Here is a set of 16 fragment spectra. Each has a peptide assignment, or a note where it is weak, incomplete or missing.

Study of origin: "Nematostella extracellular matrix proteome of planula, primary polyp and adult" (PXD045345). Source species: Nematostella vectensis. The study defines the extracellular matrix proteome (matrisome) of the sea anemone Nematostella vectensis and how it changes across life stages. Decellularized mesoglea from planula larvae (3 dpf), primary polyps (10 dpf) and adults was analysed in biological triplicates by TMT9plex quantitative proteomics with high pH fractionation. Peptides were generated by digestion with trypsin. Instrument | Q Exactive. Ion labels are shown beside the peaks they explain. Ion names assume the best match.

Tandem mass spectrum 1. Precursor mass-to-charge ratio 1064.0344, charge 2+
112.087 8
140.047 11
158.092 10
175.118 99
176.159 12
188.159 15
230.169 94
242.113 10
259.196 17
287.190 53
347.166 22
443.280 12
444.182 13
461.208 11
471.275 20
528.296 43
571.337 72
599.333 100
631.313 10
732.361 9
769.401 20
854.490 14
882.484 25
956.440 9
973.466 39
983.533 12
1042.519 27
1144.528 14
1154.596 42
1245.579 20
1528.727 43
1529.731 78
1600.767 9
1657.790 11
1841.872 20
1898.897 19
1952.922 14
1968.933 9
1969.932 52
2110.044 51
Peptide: no confident match
Neutral mass: 2126.054 Da

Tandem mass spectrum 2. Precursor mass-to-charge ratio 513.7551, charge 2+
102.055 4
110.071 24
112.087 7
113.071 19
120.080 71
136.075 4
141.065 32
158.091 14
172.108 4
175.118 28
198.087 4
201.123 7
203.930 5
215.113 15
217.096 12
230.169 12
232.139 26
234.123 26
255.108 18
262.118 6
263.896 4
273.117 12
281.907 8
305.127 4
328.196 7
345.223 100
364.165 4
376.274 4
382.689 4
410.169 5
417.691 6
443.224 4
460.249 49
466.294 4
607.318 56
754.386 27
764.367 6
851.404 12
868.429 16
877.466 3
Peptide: none found
Neutral mass: 1025.496 Da

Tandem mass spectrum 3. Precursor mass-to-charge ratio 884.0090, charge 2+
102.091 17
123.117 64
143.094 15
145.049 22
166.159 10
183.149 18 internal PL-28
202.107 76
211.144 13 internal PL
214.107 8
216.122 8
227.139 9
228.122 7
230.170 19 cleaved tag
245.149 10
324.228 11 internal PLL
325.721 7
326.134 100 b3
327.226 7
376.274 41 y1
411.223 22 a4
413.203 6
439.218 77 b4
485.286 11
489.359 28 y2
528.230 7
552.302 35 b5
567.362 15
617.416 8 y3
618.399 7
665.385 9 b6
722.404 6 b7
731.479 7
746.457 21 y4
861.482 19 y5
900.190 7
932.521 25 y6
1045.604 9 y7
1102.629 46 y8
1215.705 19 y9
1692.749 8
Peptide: (+42.01)-ADPLLLGLADEQIK(+229.16)
Probability: 99%
Bond coverage: 11 of 13
Species: Nematostella vectensis
Neutral mass: 1766.003 Da

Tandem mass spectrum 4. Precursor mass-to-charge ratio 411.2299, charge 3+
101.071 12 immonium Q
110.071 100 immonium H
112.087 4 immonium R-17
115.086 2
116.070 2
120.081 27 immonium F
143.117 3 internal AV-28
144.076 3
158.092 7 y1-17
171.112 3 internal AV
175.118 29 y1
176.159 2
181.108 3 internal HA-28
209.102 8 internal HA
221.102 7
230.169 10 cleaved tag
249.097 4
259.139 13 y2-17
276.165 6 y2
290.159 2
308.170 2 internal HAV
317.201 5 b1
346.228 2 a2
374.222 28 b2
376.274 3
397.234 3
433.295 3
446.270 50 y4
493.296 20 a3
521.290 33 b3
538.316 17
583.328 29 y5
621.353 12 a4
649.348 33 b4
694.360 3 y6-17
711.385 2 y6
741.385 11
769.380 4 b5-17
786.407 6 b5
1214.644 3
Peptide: (+229.16)-SGFQHAVTR
Probability: 98%
Bond coverage: 7 of 8
Species: Nematostella vectensis
Neutral mass: 1230.668 Da

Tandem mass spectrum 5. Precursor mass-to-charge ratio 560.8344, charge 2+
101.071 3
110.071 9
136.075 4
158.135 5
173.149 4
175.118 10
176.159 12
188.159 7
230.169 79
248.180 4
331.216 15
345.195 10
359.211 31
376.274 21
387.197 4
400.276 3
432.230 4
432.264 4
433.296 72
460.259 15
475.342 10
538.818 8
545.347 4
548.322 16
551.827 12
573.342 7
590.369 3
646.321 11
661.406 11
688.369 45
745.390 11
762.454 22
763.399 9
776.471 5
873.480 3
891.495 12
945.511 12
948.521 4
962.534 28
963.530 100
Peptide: none found
Neutral mass: 1119.654 Da

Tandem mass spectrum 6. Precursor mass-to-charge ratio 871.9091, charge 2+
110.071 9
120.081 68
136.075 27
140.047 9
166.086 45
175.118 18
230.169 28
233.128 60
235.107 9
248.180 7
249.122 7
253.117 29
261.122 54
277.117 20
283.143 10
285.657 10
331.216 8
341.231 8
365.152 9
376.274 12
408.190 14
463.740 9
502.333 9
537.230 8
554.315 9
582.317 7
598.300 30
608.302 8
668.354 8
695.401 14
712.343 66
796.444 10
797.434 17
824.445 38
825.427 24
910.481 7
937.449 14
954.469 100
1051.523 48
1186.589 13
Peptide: unassigned
Neutral mass: 1741.804 Da

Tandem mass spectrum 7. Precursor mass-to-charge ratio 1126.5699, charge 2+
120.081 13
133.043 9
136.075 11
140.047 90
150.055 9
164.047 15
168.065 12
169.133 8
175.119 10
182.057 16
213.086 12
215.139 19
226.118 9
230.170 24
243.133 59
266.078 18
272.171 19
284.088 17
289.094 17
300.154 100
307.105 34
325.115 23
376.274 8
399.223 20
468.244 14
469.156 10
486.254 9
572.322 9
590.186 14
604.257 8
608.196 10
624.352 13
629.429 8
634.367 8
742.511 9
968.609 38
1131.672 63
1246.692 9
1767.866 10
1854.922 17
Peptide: unidentified
Neutral mass: 2251.125 Da

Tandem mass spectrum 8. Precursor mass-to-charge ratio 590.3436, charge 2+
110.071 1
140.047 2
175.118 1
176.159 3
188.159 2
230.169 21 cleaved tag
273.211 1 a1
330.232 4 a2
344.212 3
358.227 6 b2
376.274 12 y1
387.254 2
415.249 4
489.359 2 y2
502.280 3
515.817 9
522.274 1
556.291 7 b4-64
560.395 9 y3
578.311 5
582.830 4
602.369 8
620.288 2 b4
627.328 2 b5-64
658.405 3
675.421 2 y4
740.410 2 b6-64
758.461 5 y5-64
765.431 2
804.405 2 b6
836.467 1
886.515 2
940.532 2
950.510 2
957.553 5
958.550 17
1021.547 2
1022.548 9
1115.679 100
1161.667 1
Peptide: (+229.16)-AGM(+15.99)DALK(+229.16)
Probability: 85%
Bond coverage: 5 of 6
Species: Nematostella vectensis
Neutral mass: 1178.673 Da

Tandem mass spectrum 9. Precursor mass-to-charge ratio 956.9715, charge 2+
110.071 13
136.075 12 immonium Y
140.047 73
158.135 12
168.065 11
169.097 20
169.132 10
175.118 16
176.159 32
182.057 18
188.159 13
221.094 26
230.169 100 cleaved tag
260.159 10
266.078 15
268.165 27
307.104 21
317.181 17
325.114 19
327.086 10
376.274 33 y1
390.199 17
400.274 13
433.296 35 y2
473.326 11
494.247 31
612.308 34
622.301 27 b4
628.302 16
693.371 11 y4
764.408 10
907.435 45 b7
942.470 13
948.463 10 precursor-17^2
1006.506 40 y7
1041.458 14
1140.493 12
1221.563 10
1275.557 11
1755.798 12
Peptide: (+229.16)-YGGDGLDPTDMEGK(+229.16)
Probability: 90%
Bond coverage: 5 of 13
Species: Nematostella vectensis
Neutral mass: 1911.928 Da

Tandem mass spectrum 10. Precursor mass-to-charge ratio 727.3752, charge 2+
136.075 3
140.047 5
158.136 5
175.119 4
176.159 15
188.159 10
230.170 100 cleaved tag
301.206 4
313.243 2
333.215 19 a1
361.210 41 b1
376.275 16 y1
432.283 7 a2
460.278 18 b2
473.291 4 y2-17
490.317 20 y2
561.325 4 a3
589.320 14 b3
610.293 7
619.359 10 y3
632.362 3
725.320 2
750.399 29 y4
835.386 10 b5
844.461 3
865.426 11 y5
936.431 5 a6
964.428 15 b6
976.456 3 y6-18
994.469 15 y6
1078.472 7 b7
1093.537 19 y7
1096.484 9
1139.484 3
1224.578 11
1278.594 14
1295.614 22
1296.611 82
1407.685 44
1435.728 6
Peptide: (+229.16)-MVEDMENK(+229.16)
Probability: 90%
Bond coverage: 7 of 7
Neutral mass: 1452.736 Da

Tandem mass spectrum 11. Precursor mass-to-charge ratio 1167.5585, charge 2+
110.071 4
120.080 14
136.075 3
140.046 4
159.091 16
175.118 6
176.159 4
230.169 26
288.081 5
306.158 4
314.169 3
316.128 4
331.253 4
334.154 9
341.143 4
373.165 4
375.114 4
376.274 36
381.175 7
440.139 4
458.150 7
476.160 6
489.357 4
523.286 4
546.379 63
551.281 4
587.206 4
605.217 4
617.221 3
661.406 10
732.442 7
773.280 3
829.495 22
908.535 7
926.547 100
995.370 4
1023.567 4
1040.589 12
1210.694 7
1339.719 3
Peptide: unassigned
Neutral mass: 2333.102 Da

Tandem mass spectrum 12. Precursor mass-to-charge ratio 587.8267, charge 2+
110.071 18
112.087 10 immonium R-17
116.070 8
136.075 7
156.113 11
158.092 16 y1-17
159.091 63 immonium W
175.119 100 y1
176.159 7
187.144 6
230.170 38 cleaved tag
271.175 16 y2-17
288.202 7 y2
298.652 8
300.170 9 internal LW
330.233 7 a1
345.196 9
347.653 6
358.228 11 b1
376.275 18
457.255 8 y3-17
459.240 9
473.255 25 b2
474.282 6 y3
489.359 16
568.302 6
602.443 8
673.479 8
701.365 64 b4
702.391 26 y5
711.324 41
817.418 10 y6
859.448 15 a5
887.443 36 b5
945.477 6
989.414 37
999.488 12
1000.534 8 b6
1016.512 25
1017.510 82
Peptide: (+229.16)-QDDLWLR
Probability: 75%
Neutral mass: 1173.639 Da

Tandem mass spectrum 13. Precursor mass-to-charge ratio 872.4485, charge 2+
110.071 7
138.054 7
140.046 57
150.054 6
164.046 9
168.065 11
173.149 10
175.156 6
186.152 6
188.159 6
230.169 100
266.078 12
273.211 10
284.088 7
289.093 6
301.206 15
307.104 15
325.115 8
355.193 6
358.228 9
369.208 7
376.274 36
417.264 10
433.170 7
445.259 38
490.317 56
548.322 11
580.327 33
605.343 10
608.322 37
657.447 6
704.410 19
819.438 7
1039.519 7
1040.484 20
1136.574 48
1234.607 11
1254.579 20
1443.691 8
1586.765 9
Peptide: unassigned
Neutral mass: 1742.882 Da

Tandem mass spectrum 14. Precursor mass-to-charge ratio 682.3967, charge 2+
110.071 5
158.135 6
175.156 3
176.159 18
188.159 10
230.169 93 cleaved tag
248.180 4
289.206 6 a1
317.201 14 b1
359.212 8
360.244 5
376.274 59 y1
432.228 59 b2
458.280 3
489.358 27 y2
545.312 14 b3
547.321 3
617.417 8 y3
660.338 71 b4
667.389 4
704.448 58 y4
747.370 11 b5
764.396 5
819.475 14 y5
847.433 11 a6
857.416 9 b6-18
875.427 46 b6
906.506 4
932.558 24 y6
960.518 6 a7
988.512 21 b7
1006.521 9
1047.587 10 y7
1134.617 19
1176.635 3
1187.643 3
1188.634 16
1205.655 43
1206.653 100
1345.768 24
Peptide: (+229.16)-SDLDSQIK(+229.16)
Probability: 98%
Bond coverage: 7 of 7
Species: Nematostella vectensis
Neutral mass: 1362.779 Da

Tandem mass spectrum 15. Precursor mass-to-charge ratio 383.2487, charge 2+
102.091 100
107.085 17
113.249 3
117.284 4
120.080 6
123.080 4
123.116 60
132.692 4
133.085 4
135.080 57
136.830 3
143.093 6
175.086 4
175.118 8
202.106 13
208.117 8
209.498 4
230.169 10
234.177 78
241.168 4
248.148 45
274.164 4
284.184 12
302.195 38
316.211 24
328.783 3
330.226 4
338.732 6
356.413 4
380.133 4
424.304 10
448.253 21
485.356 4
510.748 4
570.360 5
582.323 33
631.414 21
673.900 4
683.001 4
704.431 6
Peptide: not identified
Neutral mass: 764.483 Da

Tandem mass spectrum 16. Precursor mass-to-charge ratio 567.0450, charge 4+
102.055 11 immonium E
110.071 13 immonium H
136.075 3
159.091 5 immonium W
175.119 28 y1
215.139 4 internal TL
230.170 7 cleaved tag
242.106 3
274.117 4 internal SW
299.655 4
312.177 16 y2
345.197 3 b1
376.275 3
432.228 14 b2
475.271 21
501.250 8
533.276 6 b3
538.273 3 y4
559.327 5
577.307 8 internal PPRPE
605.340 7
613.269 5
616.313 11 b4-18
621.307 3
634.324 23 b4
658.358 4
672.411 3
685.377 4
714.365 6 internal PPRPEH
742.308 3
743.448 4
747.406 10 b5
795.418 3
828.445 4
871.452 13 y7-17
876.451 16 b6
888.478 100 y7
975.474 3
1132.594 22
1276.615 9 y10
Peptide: (+229.16)-DSTTLEISWDPPRPEHR
Probability: 98%
Bond coverage: 11 of 16
Species: Nematostella vectensis
Neutral mass: 2264.151 Da